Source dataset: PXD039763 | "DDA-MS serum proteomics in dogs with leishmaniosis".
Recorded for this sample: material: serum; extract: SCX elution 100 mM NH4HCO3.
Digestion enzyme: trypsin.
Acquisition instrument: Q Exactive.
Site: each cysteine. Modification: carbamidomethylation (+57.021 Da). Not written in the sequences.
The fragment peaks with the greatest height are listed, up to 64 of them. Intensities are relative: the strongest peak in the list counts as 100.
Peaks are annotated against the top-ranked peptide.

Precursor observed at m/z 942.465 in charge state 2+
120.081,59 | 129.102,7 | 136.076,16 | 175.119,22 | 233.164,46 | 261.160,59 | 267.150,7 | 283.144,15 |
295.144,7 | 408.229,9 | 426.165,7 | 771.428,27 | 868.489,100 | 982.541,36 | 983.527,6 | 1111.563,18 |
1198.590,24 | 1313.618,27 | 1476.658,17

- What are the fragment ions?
  175.119 is y1 +R | 771.428 is y7 | 868.489 is y8 +P | 982.541 is y9 +N | 1111.563 is y10 +E | 1198.590 is y11 +S | 1313.618 is y12 +D | 261.160 is b2 +IF | 408.229 is b3 +F | 233.164 is a2 | 267.150 is int FF-CO | 295.144 is int FF | 426.165 is int FYD | 120.081 is immonium F | 136.076 is immonium Y

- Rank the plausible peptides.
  {"IFFYDSENPPASEVIR": "confident"}

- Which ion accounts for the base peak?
  Peak m/z 868.489 -> y8: the last 8 residues (PPASEVIR), charge 1+.

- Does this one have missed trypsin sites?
  Missed cleavages: none.

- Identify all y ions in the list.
  y1, y7, y8, y9, y10, y11 and y12.

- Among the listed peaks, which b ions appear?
  b2 and b3.